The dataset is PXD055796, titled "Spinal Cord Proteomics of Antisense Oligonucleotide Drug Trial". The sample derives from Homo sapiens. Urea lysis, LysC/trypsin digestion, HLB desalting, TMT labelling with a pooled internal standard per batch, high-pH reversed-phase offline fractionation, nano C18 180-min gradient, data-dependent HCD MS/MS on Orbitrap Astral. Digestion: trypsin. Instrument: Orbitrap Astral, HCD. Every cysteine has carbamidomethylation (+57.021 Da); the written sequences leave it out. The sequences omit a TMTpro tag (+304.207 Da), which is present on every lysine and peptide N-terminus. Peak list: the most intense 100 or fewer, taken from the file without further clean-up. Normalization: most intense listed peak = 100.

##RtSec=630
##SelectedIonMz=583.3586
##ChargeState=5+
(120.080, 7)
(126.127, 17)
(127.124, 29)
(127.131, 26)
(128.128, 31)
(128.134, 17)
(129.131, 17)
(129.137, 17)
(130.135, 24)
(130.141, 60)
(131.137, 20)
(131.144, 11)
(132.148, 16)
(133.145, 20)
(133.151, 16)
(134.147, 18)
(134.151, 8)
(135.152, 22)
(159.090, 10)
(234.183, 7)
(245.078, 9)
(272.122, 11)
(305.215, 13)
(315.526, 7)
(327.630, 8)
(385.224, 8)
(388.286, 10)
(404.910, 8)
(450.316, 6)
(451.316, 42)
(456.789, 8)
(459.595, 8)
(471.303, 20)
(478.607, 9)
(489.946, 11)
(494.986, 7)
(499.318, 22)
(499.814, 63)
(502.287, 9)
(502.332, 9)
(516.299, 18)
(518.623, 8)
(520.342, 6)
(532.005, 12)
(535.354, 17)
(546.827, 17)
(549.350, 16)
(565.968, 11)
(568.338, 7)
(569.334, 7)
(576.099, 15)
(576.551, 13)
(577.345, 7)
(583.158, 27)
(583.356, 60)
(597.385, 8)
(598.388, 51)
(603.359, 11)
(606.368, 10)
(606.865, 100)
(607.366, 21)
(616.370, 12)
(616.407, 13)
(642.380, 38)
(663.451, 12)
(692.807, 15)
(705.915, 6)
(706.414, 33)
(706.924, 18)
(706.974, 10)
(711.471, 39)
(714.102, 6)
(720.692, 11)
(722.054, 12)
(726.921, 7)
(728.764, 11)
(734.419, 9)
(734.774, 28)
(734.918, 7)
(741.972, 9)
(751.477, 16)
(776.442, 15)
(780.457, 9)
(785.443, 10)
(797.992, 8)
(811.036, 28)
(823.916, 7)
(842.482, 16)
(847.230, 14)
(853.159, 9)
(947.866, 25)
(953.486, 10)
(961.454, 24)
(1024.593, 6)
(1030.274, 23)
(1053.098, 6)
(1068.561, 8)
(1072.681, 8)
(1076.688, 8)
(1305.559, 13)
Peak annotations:
451.316 → y(1) +K
598.388 → y(2) +F
711.471 → y(3) +I
751.477 → y(8)^2
471.303 → b(3)^2 +GFK
499.814 → b(4)^2 +G
549.350 → b(5)^2 +V
606.865 → b(6)^2 +D
642.380 → b(7)^2 +A
706.414 → b(8)^2 +Q
785.443 → b(10)^2 +GT
734.774 → b(13)^3 +LSK
663.451 → y(6)-H2O^2
776.442 → b(10)-H2O^2
583.356 → prec^5
272.122 → GVD internal
120.080 → F immonium
305.215 → intact tag
126.127 → reporter
127.124 → reporter
127.131 → reporter
128.128 → reporter
128.134 → reporter
129.131 → reporter
129.137 → reporter
130.135 → reporter
130.141 → reporter
131.137 → reporter
131.144 → reporter
132.148 → reporter
133.145 → reporter
133.151 → reporter
134.147 → reporter
134.151 → reporter
135.152 → reporter
607.366 → b(6)^2+i
Leading candidate: GFKGVDAQGTLSKIFK
Confidence: confident, 99%
Modified residues: only the fixed ones
Cleavages seen: 10 of 15
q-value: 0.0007
Taxon: Homo sapiens
Neutral mass: 2911.757 Da